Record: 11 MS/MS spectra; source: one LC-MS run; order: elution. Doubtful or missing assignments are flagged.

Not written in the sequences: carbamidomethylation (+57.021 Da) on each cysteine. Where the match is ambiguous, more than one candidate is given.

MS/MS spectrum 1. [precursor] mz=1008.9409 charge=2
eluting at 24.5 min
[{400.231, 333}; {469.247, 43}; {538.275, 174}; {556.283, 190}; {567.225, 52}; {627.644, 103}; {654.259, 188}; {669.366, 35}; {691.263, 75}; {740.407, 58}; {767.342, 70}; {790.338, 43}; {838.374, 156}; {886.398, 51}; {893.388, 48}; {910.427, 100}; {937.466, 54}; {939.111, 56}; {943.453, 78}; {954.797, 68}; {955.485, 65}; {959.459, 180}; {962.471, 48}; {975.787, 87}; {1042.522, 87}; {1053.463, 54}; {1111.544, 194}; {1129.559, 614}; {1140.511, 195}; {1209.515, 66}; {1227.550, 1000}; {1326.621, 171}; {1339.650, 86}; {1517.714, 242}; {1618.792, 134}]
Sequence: NVSTCEVSSSQAISS(ph)PQR [98%]
Precursor mass error: +2.6 ppm
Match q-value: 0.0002
Assignments:
  400.231 y3
  567.225 y4
  654.259 y5
  767.342 y6
  838.374 y7
  1053.463 y9
  1140.511 y10
  1227.550 y11
  1326.621 y12
  691.263 b6
  790.338 b7
  469.247 y4-H3PO4
  556.283 y5-H3PO4
  669.366 y6-H3PO4
  740.407 y7-H3PO4
  955.485 y9-H3PO4
  1042.522 y10-H3PO4
  1129.559 y11-H3PO4
  1209.515 y11-H2O
  1517.714 y14-H3PO4
  893.388 y16-H2O 2+

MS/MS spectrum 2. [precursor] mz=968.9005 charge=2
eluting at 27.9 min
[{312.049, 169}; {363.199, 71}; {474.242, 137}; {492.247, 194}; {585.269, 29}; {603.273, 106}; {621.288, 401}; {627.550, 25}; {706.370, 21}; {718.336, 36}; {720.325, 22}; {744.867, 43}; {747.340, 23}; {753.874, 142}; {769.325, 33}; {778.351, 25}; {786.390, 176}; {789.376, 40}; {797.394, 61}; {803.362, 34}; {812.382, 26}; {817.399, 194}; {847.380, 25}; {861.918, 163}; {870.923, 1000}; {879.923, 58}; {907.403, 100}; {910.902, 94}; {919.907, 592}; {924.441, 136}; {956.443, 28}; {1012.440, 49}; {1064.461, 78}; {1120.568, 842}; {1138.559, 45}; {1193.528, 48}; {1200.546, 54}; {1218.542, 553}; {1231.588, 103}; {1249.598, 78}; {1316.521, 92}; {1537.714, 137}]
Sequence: FSKEEPVS(ph)S(ph)GPEEAVGK [90%]
Precursor mass error: -2.1 ppm
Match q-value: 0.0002
Assignments:
  786.390 y8
  1316.521 y12
  363.199 b3
  492.247 b4
  621.288 b5
  718.336 b6
  817.399 b7
  1218.542 y12-H3PO4
  474.242 b4-H2O
  603.273 b5-H2O
  919.907 prec-H3PO4 2+

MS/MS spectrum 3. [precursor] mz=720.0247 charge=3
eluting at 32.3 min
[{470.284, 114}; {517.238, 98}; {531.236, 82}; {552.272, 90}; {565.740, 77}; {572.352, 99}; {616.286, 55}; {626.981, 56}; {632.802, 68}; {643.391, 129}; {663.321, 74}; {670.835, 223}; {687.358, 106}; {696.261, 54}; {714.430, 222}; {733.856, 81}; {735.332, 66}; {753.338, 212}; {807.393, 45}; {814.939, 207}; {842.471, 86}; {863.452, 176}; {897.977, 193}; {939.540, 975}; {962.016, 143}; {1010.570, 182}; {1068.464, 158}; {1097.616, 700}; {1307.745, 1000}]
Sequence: HGAPS(ph)PSHPISAPQAAAAAALR [95%]
Precursor mass error: +2.0 ppm
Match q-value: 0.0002
Assignments:
  572.352 y6
  643.391 y7
  714.430 y8
  842.471 y9
  939.540 y10
  1010.570 y11
  1097.616 y12
  1307.745 y14
  814.939 y17 2+
  531.236 b10 2+
  897.977 y19-H3PO4 2+
  962.016 y21-H3PO4 2+
  616.286 b7-H3PO4
  696.261 b7-H2O
  753.338 b8-H3PO4
  565.740 b11-H2O 2+
  687.358 prec-H3PO4 3+

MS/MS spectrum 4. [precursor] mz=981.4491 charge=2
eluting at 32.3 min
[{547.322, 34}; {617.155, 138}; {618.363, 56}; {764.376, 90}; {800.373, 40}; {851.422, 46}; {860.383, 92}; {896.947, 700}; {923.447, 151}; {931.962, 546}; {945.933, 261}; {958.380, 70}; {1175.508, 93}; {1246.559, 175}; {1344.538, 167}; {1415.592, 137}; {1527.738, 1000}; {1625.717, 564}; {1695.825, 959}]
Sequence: APPAPLAASEVTNSNS(ph)AER [35%]; else APPAPLAASEVTNS(ph)NSAER [30%]; else APPAPLAASEVT(ph)NSNSAER [20%]
Assignments for the leading candidate:
  958.380 y8
  1344.538 y12
  1415.592 y13
  1625.717 y15
  945.933 y18 2+
  547.322 b6
  618.363 b7
  860.383 y8-H3PO4
  1175.508 y11-H3PO4
  1246.559 y12-H3PO4
  1527.738 y15-H3PO4
  764.376 y15-H3PO4 2+
  1695.825 y17-H3PO4
  896.947 y18-H3PO4 2+

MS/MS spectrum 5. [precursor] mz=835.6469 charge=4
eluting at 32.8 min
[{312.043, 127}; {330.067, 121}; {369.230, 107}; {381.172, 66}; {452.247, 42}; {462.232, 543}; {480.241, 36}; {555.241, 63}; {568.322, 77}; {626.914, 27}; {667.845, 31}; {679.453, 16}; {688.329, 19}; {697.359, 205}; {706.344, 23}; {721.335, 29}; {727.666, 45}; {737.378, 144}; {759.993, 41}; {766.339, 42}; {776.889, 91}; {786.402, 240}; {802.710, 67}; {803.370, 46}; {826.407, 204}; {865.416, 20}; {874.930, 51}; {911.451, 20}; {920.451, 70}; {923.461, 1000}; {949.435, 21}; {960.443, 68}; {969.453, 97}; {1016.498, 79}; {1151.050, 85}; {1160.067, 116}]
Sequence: GTEPS(ph)PGGTPQPSRPVSPAGPPEGVPEEAQPPR [25%]; else GTEPSPGGTPQPSRPVS(ph)PAGPPEGVPEEAQPPR [20%]; else GTEPSPGGT(ph)PQPSRPVSPAGPPEGVPEEAQPPR [10%]
Assignments for the leading candidate:
  369.230 y3
  568.322 y5
  697.359 y6
  826.407 y7
  923.461 y8
  462.232 y8 2+
  969.453 b20 2+
  766.339 b9-H3PO4
  920.451 b20-H3PO4 2+
  960.443 b20-H2O 2+
  1160.067 b25-H3PO4 2+
  555.241 internal PEEAQ

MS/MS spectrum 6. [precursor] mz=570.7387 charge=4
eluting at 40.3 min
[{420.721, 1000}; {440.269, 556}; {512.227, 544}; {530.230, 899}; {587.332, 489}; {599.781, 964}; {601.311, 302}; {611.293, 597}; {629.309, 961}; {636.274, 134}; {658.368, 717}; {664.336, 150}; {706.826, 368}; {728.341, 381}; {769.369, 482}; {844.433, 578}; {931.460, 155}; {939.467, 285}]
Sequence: HTFSGVAS(ph)VES(ph)SSGEAFHVGK [40%]; else HTFSGVAS(ph)VESS(ph)SGEAFHVGK [25%]; else HTFSGVASVES(ph)S(ph)SGEAFHVGK [10%]
Assignments for the leading candidate:
  440.269 y4
  587.332 y5
  658.368 y6
  844.433 y8
  931.460 y9
  530.230 b5
  629.309 b6
  512.227 b5-H2O
  611.293 b6-H2O
  769.369 b8-H3PO4
  601.311 a6

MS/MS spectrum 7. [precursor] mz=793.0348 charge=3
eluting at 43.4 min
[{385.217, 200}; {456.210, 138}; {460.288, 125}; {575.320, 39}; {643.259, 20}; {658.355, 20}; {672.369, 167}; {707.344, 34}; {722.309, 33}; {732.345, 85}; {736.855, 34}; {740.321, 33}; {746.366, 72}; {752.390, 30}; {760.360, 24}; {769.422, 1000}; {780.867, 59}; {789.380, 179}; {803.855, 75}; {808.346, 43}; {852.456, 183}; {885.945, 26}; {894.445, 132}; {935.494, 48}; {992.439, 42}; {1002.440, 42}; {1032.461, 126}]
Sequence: DVATSPISPTENNTT(ph)PPDALTR [60%]; else DVATS(ph)PISPTENNTTPPDALTR [10%]; else DVATSPIS(ph)PTENNTTPPDALTR [5%]; else DVATSPISPTENNT(ph)TPPDALTR [5%]
Assignments for the leading candidate:
  460.288 y4
  575.320 y5
  672.369 y6
  769.422 y7
  385.217 y7 2+
  803.855 y14 2+
  752.390 y7-NH3
  852.456 y8-H3PO4
  456.210 b5-H2O

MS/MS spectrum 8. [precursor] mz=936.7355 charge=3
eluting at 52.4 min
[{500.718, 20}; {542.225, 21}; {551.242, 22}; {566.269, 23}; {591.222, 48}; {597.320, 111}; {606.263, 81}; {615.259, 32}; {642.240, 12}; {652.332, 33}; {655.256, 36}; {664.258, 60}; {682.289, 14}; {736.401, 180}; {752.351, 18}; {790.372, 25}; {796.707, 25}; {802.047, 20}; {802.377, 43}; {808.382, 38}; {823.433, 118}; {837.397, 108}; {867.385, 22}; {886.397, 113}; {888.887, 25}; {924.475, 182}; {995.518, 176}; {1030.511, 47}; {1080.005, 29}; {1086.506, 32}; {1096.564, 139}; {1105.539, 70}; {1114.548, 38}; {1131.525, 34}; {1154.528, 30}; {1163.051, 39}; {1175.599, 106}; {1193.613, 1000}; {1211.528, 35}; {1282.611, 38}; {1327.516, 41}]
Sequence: (ac)-MDPPS(ph)PSRTS(ph)QTQPTATSPLTSYR [35%]; else (ac)-MDPPS(ph)PS(ph)RTSQTQPTATSPLTSYR [20%]; else (ac)-MDPPS(ph)PSRT(ph)SQTQPTATSPLTSYR [15%]; else (ac)-MDPPS(ph)PSRTSQT(ph)QPTATSPLTSYR [10%]
Assignments for the leading candidate:
  736.401 y6
  823.433 y7
  924.475 y8
  995.518 y9
  1096.564 y10
  1193.613 y11
  597.320 y11 2+
  1080.005 y19 2+
  1175.599 y11-H2O
  652.332 y12-H2O 2+
  1163.051 y21-H3PO4 2+

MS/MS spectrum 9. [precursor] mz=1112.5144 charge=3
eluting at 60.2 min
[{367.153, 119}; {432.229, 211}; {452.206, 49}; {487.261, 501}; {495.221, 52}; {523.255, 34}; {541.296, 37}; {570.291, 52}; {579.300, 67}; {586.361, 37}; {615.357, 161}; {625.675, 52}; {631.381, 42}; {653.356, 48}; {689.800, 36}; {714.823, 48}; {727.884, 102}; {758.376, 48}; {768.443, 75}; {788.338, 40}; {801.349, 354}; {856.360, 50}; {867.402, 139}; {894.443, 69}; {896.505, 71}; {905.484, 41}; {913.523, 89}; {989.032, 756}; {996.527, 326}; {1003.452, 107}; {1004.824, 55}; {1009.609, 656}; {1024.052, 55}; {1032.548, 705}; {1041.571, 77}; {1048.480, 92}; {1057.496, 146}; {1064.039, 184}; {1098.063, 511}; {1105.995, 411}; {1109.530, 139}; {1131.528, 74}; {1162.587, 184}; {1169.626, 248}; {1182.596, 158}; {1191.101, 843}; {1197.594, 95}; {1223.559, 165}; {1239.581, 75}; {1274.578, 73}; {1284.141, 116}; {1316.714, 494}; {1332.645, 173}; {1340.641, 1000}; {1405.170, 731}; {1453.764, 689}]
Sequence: EVTT(ph)GADSNGEMSPAELLHFQQQQALQVAR [35%]; else EVT(ph)TGADSNGEMSPAELLHFQQQQALQVAR [35%]; else EVTTGADS(ph)NGEMSPAELLHFQQQQALQVAR [20%]
Assignments for the leading candidate:
  586.361 y5
  913.523 y8
  1041.571 y9
  1169.626 y10
  1316.714 y11
  1453.764 y12
  989.032 y17 2+
  1032.548 y18 2+
  1098.063 y19 2+
  1162.587 y20 2+
  1191.101 y21 2+
  768.443 y7-NH3
  896.505 y8-NH3
  1024.052 y18-NH3 2+
  1182.596 y21-NH3 2+
  1340.641 y24-NH3 2+

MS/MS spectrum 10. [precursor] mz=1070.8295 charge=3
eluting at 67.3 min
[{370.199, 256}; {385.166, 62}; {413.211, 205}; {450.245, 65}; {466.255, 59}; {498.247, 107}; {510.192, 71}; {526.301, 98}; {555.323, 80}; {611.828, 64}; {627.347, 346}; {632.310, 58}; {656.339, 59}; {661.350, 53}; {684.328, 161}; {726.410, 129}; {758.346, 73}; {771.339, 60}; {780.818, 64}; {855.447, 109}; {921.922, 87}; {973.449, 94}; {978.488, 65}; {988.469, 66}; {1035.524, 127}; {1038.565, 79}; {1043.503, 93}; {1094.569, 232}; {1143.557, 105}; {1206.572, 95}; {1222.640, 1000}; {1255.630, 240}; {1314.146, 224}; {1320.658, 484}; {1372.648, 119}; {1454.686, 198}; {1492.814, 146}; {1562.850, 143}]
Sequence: QLQPAS(ph)ELWSSDGAAGLVGS(ph)LQEVTIHEK [45%]; else QLQPASELWSS(ph)DGAAGLVGS(ph)LQEVTIHEK [25%]; else QLQPASELWS(ph)SDGAAGLVGS(ph)LQEVTIHEK [20%]
Assignments for the leading candidate:
  413.211 y3
  526.301 y4
  627.347 y5
  726.410 y6
  855.447 y7
  632.310 y10 2+
  1222.640 y11-H3PO4
  611.828 y11-H3PO4 2+
  661.350 y12-H3PO4 2+
  1562.850 y15-H3PO4
  1035.524 b9-H3PO4

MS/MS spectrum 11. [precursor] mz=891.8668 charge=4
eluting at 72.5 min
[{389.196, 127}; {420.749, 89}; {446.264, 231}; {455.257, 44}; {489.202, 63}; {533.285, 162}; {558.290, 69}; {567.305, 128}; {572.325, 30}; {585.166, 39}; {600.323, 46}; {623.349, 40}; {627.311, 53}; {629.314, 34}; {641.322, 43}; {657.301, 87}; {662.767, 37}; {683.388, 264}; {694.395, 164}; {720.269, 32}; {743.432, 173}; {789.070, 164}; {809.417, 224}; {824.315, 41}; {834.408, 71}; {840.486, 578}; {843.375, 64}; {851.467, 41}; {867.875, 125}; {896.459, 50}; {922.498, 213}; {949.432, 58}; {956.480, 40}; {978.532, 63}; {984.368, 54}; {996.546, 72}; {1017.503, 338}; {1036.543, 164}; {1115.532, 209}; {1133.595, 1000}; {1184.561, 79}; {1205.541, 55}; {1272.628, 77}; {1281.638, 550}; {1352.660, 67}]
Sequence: VDYS(ph)VWDHIEVS(ph)DDEDETHPNIDTASLFR [25%]; else VDY(ph)SVWDHIEVS(ph)DDEDETHPNIDTASLFR [10%]; else VDYS(ph)VWDHIEVSDDEDET(ph)HPNIDTASLFR [10%]
Assignments for the leading candidate:
  694.395 y6
  809.417 y7
  922.498 y8
  1036.543 y9
  1133.595 y10
  567.305 y10 2+
  662.767 b10 2+

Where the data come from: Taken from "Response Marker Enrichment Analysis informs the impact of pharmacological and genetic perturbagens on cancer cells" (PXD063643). Organism: Homo sapiens. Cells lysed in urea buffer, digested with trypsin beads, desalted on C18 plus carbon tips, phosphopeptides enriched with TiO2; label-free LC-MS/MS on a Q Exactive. For digestion, trypsin was used. Mass spectrometer: Q Exactive.